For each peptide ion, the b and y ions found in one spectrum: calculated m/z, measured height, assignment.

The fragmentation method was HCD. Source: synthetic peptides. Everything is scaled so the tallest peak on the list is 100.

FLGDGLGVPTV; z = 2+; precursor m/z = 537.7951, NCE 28
(118.086 23) y1
(219.134 17) y2
(261.160 13) b2
(316.187 100) y3
(433.208 9) b4
(759.404 24) b8

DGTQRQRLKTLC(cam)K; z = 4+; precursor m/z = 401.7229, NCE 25
(147.113 8) y1
(173.056 3) b2
(261.141 15) y4^2
(307.143 13) y2
(395.555 10) b10^3
(420.228 17) y3
(444.263 20) y10^3
(477.945 66) y11^3
(486.593 8) b12^3
(496.952 100) y12^3
(521.275 10) y4
(542.305 35) b9^2

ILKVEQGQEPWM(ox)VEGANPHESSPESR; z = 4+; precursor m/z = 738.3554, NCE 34
(175.119 39) y1
(227.175 25) b2
(262.151 68) y2
(355.270 6) b3
(454.339 29) b4
(464.710 53) y8^2
(488.246 50) y4
(513.236 79) y9^2
(570.257 9) y10^2
(575.278 33) y5
(583.381 13) b5
(610.269 10) y16^3
(634.287 68) y12^2
(642.620 45) y17^3
(662.310 74) y6
(698.808 65) y13^2
(711.440 16) b6
(748.342 63) y14^2
(791.353 91) y7
(821.860 40) y15^2
(896.520 11) b8
(914.900 10) y16^2
(928.412 32) y8
(946.443 9) y25^3
(963.426 24) y17^2
(1025.465 100) y9
(1139.508 22) y10
(1267.566 28) y12
(1396.609 17) y13
(1495.677 11) y14

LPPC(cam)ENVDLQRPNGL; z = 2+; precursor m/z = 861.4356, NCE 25
(211.144 10) b2
(400.219 3) y4
(468.228 1) b4
(556.320 4) y5
(597.270 1) b5
(661.830 1) b11^2
(684.379 3) y6
(707.841 1) y12^2
(711.313 1) b6
(756.367 22) y13^2
(767.378 2) b13^2
(795.888 2) b14^2
(797.463 5) y7
(804.894 100) y14^2
(810.381 2) b7
(912.490 5) y8
(925.408 2) b8
(1011.558 2) y9
(1038.492 1) b9
(1125.601 4) y10
(1166.551 1) b10
(1254.644 2) y11
(1322.652 3) b11
(1414.674 2) y12
(1511.727 36) y13